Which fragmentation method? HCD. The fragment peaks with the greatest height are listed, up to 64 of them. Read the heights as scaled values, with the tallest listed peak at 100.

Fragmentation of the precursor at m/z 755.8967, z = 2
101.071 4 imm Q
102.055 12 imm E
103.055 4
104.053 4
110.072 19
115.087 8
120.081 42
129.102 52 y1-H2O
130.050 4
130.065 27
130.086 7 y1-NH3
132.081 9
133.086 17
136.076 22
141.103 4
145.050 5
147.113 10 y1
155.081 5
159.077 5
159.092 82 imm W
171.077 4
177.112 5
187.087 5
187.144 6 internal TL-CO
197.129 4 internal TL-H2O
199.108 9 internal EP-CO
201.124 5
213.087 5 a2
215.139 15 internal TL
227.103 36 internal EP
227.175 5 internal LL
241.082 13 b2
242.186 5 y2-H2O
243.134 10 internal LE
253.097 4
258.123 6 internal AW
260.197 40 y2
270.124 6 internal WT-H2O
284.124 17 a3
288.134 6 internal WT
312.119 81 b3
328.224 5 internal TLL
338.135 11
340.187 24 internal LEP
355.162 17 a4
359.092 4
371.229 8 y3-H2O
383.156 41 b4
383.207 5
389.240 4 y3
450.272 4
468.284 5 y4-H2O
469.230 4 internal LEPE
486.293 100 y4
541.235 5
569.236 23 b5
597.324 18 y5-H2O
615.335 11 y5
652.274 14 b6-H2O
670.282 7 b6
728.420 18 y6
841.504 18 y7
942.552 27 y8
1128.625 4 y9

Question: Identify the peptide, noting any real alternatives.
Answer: [Gln->pyro-Glu]-QEAAWTLLEPELK 99%

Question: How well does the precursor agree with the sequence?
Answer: The calculated m/z equals 755.8930; accordingly, the error equals +4.9 ppm.